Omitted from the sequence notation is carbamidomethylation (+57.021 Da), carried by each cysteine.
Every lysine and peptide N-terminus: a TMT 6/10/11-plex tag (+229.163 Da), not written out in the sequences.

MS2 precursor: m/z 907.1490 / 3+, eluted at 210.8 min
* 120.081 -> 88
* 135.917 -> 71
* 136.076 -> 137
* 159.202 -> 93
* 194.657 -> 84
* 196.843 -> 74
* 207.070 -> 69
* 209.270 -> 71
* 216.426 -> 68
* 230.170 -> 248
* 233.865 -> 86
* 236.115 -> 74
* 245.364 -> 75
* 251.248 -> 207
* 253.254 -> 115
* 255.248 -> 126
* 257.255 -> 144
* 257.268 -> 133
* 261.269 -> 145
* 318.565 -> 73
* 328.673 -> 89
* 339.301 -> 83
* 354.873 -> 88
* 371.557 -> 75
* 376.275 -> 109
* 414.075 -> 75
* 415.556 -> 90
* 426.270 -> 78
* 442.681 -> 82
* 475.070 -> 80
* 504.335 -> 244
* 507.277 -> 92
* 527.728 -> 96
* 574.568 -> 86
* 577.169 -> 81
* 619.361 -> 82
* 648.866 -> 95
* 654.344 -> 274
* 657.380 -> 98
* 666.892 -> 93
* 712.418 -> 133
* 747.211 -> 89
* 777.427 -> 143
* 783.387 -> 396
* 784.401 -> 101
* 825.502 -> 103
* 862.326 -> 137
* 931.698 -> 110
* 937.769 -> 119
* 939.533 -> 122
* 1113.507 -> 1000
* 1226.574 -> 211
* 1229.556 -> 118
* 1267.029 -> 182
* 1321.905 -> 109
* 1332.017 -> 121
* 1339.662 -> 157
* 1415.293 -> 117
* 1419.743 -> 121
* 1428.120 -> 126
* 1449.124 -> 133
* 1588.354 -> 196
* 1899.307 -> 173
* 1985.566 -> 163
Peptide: NYFENTDLLIYVIDSADQK
Assignment confidence: 90%
Other contenders: none
Molecular formula: C118[13C]8H193N25[15N]2O39; Precursor error: +3.4 ppm; Matched intensity: 37%; Backbone bonds with an ion: 10 of 18; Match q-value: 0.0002; Protein match: ADP-ribosylation factor-like protein 3 (MGAL_10B044394, A0A8B6ELF4); Residues: 80-98; Protein's organism: Mytilus galloprovincialis; Neutral mass: 2718.425 Da
Identified fragments: 376.275 is y1, 504.335 is y2, 619.361 is y3, 777.427 is y5, 507.277 is b2, 654.344 is b3, 783.387 is b4, 1113.507 is b7, 1226.574 is b8, 1339.662 is b9, 120.081 is imm(F), 136.076 is imm(Y), 230.170 is cleaved tag

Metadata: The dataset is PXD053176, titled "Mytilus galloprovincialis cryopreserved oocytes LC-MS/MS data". The sample is from Mytilus galloprovincialis. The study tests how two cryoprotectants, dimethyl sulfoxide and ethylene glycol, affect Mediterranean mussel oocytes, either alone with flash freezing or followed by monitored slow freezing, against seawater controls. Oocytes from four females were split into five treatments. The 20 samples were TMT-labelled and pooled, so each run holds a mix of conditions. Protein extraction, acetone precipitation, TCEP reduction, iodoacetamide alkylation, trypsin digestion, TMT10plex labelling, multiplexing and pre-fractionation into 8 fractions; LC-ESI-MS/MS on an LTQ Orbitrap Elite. The sample was digested using trypsin. Mass spectrometer: LTQ Orbitrap Elite.